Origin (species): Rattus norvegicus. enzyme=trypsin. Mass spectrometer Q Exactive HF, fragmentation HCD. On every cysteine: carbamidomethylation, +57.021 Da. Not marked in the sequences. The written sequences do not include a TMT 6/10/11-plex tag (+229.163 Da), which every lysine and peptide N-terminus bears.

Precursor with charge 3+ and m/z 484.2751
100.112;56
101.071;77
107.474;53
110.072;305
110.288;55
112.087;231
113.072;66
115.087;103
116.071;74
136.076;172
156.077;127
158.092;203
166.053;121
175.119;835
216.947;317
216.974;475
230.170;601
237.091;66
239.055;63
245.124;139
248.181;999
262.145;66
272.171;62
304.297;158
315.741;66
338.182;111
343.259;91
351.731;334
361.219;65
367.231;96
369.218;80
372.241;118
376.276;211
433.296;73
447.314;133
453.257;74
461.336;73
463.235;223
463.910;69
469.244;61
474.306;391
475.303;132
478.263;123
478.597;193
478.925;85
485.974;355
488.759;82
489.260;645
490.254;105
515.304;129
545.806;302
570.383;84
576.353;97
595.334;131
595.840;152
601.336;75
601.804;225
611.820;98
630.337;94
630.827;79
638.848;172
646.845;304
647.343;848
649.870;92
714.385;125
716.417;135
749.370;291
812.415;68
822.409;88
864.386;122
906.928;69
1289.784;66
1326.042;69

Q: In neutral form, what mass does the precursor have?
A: 1449.803 Da; that is (m/z − 1.00728) times 3.

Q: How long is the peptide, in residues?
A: 8 amino acid residues.

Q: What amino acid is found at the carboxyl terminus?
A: Arginine (R)

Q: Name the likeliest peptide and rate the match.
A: KDCDIVSR
Probability correct: 0.99

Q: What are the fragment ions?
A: 175.119 = y1; 489.260 = b4++; 230.170 = cleaved tag; 474.306 = y4; 351.731 = b2++; 545.806 = b5++; 749.370 = y6; 112.087 = R-NH3 immonium; 158.092 = y1-NH3; 478.597 = p-NH3+++; 638.848 = b7++; 595.840 = b6++ iso1; 245.124 = y2-NH3; 595.334 = b6++; 478.263 = p-H2O+++; 864.386 = y7; 630.337 = b7-NH3++; 361.219 = y3

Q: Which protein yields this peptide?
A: Cytoplasmic linker associated protein 1 (Clasp1, F1LNQ9), residues 1250 to 1257.